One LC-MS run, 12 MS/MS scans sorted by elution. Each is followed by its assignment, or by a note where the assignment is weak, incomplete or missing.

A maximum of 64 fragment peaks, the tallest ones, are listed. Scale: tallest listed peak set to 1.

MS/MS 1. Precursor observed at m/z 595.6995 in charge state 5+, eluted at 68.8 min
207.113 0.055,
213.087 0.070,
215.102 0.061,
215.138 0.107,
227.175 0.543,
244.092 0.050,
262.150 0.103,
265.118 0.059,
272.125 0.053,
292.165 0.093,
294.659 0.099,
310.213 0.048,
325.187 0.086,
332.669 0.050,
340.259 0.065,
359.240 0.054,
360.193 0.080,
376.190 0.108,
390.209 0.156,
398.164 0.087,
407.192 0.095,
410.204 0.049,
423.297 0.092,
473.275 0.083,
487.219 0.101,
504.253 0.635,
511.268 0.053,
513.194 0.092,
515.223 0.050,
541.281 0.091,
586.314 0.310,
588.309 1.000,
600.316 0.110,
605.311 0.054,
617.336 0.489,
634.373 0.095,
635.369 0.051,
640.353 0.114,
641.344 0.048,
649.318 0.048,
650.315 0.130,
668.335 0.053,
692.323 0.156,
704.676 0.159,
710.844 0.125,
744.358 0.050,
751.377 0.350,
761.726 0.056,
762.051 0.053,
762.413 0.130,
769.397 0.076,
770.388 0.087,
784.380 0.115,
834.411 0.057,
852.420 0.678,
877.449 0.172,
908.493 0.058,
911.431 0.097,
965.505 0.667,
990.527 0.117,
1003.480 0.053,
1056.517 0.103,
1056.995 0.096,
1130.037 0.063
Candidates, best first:
#1 YKDVGEPGQDNSKRPLN(+0.98)PDFVLNQSR 40%
#2 YKDVGEPGQDN(+0.98)SKRPLNPDFVLNQSR 35%
#3 YKDVGEPGQ(+0.98)DNSKRPLNPDFVLNQSR 5%
The site of the modification is ambiguous.
Assigned peaks (first sequence): 504.253 [y4], 617.336 [y5], 704.676 [b19(3+)], 692.323 [b6], 390.209 [y3], 600.316 [y5-17], 1056.517 [b19(2+)], 262.150 [y2], 487.219 [y4-17], 407.192 [b3], 292.165 [b2], 398.164 [internal-PGQD], 770.388 [y13-17(2+)], 1130.037 [b20(2+)], 761.726 [y20(3+)], 272.125 [internal-DVG]

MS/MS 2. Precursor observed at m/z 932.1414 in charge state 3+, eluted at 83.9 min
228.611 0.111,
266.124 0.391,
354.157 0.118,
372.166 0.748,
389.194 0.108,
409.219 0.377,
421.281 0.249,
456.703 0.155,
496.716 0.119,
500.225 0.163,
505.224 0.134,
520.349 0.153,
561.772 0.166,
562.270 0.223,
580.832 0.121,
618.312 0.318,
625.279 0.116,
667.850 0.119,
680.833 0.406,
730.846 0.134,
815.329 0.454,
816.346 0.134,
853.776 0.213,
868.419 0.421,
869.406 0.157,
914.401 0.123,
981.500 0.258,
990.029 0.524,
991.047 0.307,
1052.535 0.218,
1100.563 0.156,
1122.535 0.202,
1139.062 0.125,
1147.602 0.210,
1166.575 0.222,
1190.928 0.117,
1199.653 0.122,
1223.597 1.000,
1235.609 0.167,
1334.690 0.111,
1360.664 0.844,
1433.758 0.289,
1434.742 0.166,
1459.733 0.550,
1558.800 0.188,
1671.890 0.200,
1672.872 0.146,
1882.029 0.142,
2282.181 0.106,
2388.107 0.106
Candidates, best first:
#1 YAHQGGSNPPIIVVHGNALSGVTDAYR with an M+1 precursor 99%
Assigned peaks: 1223.597 [y12], 1360.664 [y13], 372.166 [b3], 1459.733 [y14], 990.029 [y19(2+)], 815.329 [b8], 868.419 [y8], 680.833 [y13(2+)], 266.124 [internal-HQ], 409.219 [y3], 618.312 [b12(2+)], 1433.758 [b14], 981.500 [y9], 421.281 [internal-PPII], 562.270 [b11(2+) isotope], 1166.575 [y11], 1052.535 [y10], 853.776 [y25(3+)], 1147.602 [y23(2+)], 1122.535 [b11], 1671.890 [y16], 1558.800 [y15], 1235.609 [b12], 561.772 [b11(2+)], 500.225 [b4], 456.703 [b9(2+)], 520.349 [internal-PPIIV], 1882.029 [y18], 505.224 [b10(2+)], 667.850 [b13(2+)], 496.716 [b10-17(2+)], 354.157 [b3-18], 1334.690 [b13]

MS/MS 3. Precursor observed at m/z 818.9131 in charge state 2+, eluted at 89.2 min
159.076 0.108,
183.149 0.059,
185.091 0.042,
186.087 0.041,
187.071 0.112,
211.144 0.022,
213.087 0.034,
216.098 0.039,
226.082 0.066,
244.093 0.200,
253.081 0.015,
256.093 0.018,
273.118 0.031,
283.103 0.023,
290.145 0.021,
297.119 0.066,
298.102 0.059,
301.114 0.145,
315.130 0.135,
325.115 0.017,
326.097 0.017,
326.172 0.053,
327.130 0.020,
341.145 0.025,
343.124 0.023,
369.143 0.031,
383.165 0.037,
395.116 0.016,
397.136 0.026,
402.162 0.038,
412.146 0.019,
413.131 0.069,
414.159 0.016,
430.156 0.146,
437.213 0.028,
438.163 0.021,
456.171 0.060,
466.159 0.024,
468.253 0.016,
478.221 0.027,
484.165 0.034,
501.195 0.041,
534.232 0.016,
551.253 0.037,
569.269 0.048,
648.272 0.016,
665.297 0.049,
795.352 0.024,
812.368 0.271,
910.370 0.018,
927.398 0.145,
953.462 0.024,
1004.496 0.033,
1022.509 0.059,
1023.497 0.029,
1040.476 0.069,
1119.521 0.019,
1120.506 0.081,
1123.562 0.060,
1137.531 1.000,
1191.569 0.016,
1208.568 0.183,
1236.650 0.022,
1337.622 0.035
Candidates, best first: no confident match

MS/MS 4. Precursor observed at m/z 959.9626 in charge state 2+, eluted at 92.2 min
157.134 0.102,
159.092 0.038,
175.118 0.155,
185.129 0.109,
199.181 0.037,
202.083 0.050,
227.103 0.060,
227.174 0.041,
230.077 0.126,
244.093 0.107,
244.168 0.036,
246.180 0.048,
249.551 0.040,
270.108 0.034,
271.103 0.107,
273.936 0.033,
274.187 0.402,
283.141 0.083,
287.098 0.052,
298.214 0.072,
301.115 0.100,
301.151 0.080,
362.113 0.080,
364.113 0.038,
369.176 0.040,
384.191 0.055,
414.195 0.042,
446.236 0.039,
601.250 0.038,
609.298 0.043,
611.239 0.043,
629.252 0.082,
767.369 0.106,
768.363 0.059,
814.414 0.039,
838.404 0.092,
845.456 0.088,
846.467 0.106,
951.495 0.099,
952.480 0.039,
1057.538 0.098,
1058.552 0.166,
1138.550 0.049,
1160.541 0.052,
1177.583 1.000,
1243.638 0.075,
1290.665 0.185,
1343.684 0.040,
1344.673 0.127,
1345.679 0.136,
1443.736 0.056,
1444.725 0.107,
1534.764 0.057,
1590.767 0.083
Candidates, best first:
#1 GGDVGN(+0.98)QIPELASAYGDVR 65%
#2 GGDVGNQ(+0.98)IPELASAYGDVR 20%
Assigned peaks (first sequence): 1177.583 [y11], 274.187 [y2], 1290.665 [y12], 175.118 [y1], 230.077 [b3], 185.129 [internal-LA], 244.093 [internal-N(+0.98)Q], 767.369 [y7], 157.134 [internal-LA-28], 301.115 [internal-GN(+0.98)Q], 951.495 [y9], 838.404 [y8], 1590.767 [y15], 629.252 [b7], 227.103 [internal-PE], 202.083 [a3], 609.298 [y5], 611.239 [b7-18], 414.195 [internal-GN(+0.98)QI], 446.236 [y4]

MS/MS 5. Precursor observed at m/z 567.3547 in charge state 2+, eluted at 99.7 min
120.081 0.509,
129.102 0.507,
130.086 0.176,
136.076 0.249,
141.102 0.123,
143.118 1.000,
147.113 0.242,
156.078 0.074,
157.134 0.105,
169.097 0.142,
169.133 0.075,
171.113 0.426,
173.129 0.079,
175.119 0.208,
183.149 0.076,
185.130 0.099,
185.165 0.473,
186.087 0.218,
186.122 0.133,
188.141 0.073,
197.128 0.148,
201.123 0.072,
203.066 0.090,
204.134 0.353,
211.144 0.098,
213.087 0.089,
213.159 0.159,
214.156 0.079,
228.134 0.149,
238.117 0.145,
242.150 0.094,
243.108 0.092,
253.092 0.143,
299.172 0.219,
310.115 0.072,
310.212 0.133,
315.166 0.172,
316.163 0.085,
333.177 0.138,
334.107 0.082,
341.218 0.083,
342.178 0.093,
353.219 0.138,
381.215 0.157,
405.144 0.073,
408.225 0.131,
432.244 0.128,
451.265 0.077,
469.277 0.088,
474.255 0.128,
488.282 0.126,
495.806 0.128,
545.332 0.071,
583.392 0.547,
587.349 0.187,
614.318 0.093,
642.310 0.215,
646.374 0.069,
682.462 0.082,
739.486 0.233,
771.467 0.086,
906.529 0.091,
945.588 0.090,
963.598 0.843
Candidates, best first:
#1 AVQ(-17.03)LGVPLVVR 30%
Assigned peaks: 143.118 [a2], 963.598 [y9], 583.392 [y5], 171.113 [b2], 739.486 [y7], 175.119 [y1], 381.215 [internal-VQ(-17.03)LG], 310.212 [internal-VPL], 682.462 [y6]

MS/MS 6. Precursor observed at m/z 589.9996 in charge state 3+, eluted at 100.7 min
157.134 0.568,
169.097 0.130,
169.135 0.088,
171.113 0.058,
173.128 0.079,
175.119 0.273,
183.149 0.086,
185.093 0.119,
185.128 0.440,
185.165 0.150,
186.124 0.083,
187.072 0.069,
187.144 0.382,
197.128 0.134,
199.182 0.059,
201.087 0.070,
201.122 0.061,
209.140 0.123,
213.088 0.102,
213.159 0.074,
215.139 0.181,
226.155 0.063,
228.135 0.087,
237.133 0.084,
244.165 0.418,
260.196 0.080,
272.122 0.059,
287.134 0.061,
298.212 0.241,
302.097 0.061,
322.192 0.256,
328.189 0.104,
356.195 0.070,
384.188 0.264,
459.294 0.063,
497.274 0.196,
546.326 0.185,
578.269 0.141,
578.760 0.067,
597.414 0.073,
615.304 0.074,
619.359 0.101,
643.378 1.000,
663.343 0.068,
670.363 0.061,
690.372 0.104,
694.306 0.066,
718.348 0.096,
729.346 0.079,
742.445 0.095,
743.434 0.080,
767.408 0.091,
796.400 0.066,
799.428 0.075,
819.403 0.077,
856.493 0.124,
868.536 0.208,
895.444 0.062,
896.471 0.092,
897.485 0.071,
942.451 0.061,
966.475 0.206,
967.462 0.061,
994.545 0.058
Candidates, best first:
#1 AILVN(+0.98)GETLNVPSAQIK 90%
Assigned peaks: 643.378 [y6], 157.134 [a2], 185.128 [b2], 384.188 [internal-PSAQ], 322.192 [y6(2+)], 298.212 [b3], 497.274 [internal-PSAQI], 546.326 [y5], 856.493 [y8], 328.189 [internal-LVN(+0.98)], 742.445 [y7], 260.196 [y2], 799.428 [b8], 459.294 [y4], 287.134 [internal-SAQ], 302.097 [internal-N(+0.98)GE], 272.122 [internal-VN(+0.98)G]

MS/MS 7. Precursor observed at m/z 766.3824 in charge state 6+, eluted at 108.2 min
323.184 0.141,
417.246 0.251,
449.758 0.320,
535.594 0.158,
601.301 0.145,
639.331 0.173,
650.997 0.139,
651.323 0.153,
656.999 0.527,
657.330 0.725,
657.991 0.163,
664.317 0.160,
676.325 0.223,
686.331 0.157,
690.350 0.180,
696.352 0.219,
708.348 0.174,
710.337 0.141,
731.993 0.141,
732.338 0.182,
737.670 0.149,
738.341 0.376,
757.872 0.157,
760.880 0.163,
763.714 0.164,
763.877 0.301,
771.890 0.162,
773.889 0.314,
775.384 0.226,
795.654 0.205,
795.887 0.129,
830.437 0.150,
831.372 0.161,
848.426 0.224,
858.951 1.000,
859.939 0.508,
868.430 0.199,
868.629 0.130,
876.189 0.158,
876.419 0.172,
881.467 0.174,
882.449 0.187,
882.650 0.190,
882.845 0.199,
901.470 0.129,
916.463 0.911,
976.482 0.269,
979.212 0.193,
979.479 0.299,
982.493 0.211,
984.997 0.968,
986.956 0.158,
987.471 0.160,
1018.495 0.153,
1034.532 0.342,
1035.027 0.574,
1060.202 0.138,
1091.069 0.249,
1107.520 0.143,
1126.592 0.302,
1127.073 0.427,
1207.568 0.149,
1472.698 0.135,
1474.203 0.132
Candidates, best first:
#1 WATHGKPDTVNAHPHFSDETIALVHN(+0.98)GIIENYEPLRDELR 90%
Assigned peaks: 858.951 [y14(2+)], 984.997 [y16(2+)], 916.463 [y15(2+)], 657.330 [y16(3+) isotope], 1035.027 [y17(2+) isotope], 656.999 [y16(3+)], 1034.532 [y17(2+)], 449.758 [y7(2+)], 773.889 [y12(2+)], 1126.592 [y19(2+)], 976.482 [b9-18], 417.246 [y3], 1091.069 [y18(2+)], 708.348 [b13(2+)], 664.317 [b6-17], 830.437 [y13(2+)], 1207.568 [b11], 323.184 [internal-HGK], 1060.202 [y27(3+)]

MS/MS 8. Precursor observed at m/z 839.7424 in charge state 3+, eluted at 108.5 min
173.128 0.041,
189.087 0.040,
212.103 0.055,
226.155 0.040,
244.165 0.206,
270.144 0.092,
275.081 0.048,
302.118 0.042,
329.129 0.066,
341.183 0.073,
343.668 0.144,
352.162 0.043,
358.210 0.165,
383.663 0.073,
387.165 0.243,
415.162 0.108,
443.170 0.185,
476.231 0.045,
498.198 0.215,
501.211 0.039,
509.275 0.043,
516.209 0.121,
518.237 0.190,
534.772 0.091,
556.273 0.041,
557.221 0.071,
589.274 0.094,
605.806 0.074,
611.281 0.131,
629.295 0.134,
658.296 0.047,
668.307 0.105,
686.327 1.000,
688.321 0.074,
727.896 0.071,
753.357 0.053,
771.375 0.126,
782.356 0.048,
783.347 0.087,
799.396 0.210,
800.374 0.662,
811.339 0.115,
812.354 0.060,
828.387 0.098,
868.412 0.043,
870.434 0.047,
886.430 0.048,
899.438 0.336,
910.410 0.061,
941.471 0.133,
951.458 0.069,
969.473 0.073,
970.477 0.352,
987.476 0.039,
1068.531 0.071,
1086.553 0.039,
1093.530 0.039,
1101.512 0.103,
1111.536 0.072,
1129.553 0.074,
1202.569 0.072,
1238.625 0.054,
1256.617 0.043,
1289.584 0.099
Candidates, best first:
#1 AAPDGYT(-18.01)IGISTVSTMAVNPAC(+57.02)NPK 50%
#2 AAPD(-18.01)GYTIGISTVSTMAVNPAC(+57.02)NPK 30%
The site of the modification is ambiguous.
Assigned peaks (first sequence): 686.327 [y6], 800.374 [y7], 970.477 [y9], 899.438 [y8], 244.165 [y2], 518.237 [y4], 443.170 [internal-NPAC(+57.02)], 358.210 [y3], 343.668 [y6(2+)], 629.295 [internal-PDGYT(-18.01)I], 941.471 [b10], 771.375 [b8], 516.209 [internal-PDGYT(-18.01)], 1101.512 [y10], 1289.584 [y12], 828.387 [b9], 589.274 [y5], 783.347 [y7-17], 1129.553 [b12], 341.183 [y3-17], 1202.569 [y11], 1111.536 [b12-18], 329.129 [internal-PAC(+57.02)], 212.103 [internal-NP], 753.357 [b8-18], 275.081 [internal-C(+57.02)N], 658.296 [b7], 226.155 [y2-18], 189.087 [internal-ST], 501.211 [y4-17]

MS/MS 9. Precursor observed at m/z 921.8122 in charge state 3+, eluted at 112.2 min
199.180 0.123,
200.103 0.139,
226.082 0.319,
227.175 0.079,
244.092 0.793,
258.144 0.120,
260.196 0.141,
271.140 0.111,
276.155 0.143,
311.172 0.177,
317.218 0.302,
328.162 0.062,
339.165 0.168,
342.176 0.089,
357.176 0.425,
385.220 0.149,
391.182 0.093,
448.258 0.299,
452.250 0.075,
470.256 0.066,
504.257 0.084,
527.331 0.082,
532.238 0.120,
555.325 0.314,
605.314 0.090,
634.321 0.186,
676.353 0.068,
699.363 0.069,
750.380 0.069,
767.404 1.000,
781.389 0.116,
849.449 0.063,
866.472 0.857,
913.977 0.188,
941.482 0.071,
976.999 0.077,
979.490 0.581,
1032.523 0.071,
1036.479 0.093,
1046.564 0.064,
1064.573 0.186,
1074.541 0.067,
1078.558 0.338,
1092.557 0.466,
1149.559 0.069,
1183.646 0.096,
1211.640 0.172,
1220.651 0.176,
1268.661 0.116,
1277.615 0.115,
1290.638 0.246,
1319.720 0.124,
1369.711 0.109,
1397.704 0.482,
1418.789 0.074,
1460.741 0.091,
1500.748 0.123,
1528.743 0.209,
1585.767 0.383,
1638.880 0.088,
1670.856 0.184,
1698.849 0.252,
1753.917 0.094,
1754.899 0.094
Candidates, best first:
#1 ENIIAAAQAGAN(+0.98)GYVVKPFTAATLDEK 95%
Assigned peaks: 244.092 [b2], 1092.557 [y10], 357.176 [b3], 226.082 [b2-18], 1220.651 [y11], 339.165 [b3-18], 276.155 [y2], 200.103 [internal-AGA], 1319.720 [y12], 258.144 [y2-18], 271.140 [internal-AAQ], 391.182 [y3], 605.314 [y5], 342.176 [internal-AAAQ], 1638.880 [y15], 976.999 [y19(2+)], 452.250 [b4-18], 1418.789 [y13], 941.482 [y18(2+)], 1032.523 [y20-17(2+)], 676.353 [y6], 1074.541 [y10-18], 470.256 [b4], 328.162 [internal-AQAG]

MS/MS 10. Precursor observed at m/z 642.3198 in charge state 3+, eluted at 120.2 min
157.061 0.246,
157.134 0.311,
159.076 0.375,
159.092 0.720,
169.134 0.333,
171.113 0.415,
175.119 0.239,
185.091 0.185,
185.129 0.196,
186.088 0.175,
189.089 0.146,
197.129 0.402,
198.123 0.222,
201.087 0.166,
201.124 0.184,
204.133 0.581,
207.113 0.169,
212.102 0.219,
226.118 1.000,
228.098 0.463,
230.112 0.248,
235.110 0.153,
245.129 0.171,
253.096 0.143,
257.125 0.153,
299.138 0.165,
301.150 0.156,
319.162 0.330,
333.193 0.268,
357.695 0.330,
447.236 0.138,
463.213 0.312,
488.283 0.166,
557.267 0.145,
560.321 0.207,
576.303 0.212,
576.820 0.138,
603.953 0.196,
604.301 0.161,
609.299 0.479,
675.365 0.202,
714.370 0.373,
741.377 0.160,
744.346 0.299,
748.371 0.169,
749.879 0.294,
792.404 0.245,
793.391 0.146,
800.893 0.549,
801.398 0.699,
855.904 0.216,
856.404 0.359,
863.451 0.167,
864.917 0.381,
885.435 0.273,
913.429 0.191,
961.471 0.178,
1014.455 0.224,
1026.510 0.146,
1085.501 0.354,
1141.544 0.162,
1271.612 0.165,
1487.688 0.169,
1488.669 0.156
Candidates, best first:
#1 VPQLSESVAEATMLNWK and a sodium ion in place of a proton (+21.982 Da), position not fixed by the fragments 90%
Assigned peaks: 159.092 [imm(W)], 801.398 [y14(2+) isotope], 800.893 [y14(2+)], 609.299 [y16(3+)], 197.129 [b2], 864.917 [y15(2+)], 856.404 [y15-17(2+)], 1085.501 [y9], 169.134 [a2], 744.346 [y13(2+)], 333.193 [y2], 792.404 [y6], 1014.455 [y8], 855.904 [y15-18(2+)], 560.321 [y4], 913.429 [y16(2+)], 1487.688 [y13], 863.451 [y7], 1271.612 [y11], 741.377 [b7], 447.236 [y3]

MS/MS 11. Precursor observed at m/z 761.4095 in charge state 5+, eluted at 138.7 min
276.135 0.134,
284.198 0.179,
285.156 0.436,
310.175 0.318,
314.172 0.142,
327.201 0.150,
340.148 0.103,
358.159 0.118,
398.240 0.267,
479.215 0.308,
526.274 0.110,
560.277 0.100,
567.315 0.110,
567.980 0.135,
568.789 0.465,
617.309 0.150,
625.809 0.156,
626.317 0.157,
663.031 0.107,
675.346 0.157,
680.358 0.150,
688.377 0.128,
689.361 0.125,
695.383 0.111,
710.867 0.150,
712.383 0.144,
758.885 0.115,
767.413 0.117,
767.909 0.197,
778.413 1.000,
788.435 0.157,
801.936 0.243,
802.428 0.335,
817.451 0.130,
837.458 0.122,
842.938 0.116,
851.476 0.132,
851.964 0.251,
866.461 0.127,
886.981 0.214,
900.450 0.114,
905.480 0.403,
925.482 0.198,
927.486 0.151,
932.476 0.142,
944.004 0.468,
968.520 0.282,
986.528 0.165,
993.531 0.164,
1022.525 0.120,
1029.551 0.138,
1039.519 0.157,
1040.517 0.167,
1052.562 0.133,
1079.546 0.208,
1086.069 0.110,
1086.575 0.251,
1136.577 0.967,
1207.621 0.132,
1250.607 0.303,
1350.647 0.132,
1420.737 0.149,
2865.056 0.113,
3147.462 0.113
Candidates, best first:
#1 LSYDPIKDFKPIANVANVANVIAVNPNFPAK(+57.02)DYK 70%
Assigned peaks: 778.413 [y6], 1136.577 [y9], 944.004 [b17(2+)], 568.789 [y9(2+)], 285.156 [internal-ANV], 310.175 [y2], 479.215 [b4], 1250.607 [y10], 398.240 [internal-IANV], 1086.575 [b20(2+) isotope], 801.936 [b14(2+)], 886.981 [b16(2+)], 1079.546 [b9], 925.482 [y7], 767.909 [y13(2+) isotope], 284.198 [internal-VIA], 1040.517 [y8 isotope], 993.531 [b18(2+)], 1039.519 [y8], 675.346 [y11(2+)], 625.809 [y10(2+)], 327.201 [internal-NVI], 617.309 [y10-17(2+)], 710.867 [y12(2+)], 1420.737 [y12], 712.383 [internal-PNFPAK(+57.02)], 932.476 [b8], 567.980 [b15(3+)], 851.476 [b15(2+)], 1207.621 [b10], 817.451 [b7], 689.361 [b6], 767.413 [y13(2+)], 842.938 [b15-17(2+)], 758.885 [y13-17(2+)], 1086.069 [b20(2+)], 560.277 [y9-17(2+)]

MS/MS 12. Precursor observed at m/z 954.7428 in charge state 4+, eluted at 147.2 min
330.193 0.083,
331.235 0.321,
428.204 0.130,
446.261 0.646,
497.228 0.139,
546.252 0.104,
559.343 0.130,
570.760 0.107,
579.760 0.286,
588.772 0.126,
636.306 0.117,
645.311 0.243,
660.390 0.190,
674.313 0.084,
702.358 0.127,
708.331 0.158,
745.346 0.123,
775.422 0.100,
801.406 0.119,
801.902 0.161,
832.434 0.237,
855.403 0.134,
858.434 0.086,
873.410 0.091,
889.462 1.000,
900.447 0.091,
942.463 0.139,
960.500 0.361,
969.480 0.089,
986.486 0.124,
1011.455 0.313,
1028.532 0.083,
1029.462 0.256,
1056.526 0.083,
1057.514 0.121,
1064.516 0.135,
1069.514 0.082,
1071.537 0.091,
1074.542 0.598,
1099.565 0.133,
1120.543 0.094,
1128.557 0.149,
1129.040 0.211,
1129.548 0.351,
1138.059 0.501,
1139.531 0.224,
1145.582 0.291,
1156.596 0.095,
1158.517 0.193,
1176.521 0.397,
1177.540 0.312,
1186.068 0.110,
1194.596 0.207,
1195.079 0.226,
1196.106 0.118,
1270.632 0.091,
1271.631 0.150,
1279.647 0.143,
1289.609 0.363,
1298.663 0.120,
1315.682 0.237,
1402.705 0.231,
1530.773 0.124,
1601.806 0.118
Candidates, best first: unknown

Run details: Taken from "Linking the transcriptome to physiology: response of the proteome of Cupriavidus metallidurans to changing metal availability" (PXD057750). The sample originates from Cupriavidus metallidurans CH34. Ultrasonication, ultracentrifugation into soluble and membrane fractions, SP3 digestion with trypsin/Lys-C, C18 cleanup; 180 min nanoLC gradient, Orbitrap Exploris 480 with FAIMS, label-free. Recorded for this sample: medium: Tris-buffered mineral salt medium with sodium gluconate. The enzyme used for digestion was trypsin. Data were collected with HCD fragmentation on Orbitrap Exploris 480.